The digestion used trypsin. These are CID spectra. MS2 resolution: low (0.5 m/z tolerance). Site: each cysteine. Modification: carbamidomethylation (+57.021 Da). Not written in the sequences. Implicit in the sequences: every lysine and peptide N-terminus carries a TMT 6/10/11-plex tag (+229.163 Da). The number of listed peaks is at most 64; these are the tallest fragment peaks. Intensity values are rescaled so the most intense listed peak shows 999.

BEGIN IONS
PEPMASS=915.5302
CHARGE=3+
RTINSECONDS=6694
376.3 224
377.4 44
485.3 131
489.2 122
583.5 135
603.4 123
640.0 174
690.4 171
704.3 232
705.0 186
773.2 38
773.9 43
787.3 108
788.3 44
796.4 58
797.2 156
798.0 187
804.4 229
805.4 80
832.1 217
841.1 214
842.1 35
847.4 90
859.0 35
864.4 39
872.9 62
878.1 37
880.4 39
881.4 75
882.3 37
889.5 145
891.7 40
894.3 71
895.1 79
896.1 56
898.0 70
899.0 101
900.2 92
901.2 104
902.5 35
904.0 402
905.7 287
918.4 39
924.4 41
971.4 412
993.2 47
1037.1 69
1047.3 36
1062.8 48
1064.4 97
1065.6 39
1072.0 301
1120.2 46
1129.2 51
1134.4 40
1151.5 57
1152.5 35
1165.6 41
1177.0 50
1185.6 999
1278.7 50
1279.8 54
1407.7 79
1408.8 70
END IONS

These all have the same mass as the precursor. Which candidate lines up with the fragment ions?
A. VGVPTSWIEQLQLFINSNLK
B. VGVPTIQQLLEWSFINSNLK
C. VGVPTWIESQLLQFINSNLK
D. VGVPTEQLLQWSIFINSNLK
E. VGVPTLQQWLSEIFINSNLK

Answer: B (VGVPTIQQLLEWSFINSNLK).

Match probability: 99%
Annotated peaks: y1 at 376.3; y2 at 489.2; y3 at 603.4; y4 at 690.4; y5 at 804.4; y12++ at 847.4; b3 at 485.3; b6 at 796.4; b7 at 924.4; b9 at 1165.6; b9++ at 583.5; b10 at 1278.7; b10++ at 640.0; b11 at 1407.7; b11++ at 704.3; b12++ at 797.2; b13++ at 841.1; b15++ at 971.4; b17++ at 1072.0; b19++ at 1185.6; b13-H2O++ at 832.1; b14-H2O++ at 905.7; y1 isotope at 377.4; y5 isotope at 805.4; b11 isotope at 1408.8